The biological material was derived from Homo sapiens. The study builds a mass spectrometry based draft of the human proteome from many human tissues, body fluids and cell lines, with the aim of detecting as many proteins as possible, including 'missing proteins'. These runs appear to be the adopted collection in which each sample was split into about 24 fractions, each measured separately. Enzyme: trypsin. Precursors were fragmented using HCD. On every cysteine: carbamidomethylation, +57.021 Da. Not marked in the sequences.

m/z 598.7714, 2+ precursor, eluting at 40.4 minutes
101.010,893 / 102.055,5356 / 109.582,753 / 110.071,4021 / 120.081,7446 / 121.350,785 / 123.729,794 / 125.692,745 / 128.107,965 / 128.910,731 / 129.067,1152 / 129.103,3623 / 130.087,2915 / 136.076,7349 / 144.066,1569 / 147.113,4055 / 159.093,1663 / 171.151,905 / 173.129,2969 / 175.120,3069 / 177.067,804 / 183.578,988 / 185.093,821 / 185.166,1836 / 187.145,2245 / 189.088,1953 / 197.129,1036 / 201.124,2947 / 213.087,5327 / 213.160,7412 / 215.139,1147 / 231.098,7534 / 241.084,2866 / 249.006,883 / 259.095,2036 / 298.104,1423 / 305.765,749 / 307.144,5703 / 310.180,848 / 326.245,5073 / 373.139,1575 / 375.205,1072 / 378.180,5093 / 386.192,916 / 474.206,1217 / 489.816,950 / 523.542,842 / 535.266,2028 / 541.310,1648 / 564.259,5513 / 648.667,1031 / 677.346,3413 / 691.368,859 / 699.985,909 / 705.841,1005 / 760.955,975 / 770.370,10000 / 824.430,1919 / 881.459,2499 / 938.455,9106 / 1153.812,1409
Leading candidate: (ac)-SEGGFIWACK
ID confidence: confident, 99%
Modified residues: acetylation on the N-terminus
Molecular formula: C54H77N13O16S
Bonds covered: 7 of 9
Order not fixed by the main ion series: S1-E2
Annotated peaks: 102.055 -> a1; 120.081 -> imm(F); 129.103 -> y1-H2O; 130.087 -> y1-NH3; 147.113 -> y1; 159.093 -> imm(W); 231.098 -> a2; 241.084 -> b2-H2O; 259.095 -> b2; 298.104 -> b3-H2O; 307.144 -> y2; 373.139 -> b4; 375.205 -> int GGFI; 378.180 -> y3; 564.259 -> y4; 677.346 -> y5; 938.455 -> y8